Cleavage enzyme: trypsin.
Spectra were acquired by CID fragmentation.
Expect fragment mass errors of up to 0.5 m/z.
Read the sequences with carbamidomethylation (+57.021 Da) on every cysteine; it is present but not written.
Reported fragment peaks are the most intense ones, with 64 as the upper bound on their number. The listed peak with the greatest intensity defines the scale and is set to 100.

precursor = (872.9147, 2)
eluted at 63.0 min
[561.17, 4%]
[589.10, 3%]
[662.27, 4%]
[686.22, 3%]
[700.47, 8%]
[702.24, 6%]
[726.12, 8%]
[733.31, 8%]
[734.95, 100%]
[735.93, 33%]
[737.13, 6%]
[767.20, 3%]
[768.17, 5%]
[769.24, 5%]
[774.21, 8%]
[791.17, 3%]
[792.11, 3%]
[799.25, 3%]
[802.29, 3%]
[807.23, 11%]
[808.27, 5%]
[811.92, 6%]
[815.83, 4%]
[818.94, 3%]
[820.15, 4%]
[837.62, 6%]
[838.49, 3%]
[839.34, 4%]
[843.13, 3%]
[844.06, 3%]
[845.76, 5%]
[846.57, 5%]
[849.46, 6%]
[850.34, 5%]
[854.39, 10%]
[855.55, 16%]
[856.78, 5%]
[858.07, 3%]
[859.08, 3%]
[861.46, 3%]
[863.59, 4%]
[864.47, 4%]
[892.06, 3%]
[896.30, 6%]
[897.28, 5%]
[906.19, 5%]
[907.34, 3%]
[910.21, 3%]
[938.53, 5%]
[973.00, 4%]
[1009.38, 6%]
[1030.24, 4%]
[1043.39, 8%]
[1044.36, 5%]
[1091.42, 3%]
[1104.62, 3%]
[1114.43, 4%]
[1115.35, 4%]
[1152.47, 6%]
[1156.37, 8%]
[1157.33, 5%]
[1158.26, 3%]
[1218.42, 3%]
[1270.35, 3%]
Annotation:
- y5, 561.17
- y6 +T, 662.27
- y7 +A, 733.31
- y8 +Y, 896.30
- y9 +F, 1043.39
- y10 +A, 1114.43
- y13^2 +PEQ, 734.95
- b6, 702.24
- b7 +F, 849.46
- y9 iso1, 1044.36
- y10 iso1, 1115.35
Matches:
* FEPEQAFYATAESVR [very high]
Modified residues: none
Molecular formula: C79H113N19O26
Theoretical neutral mass: 1743.8104 Da
Error: +2.5 ppm
Share of listed intensity explained: 36%
Order not shown by the fragments: F1-E2, P3-Q5, A11-R15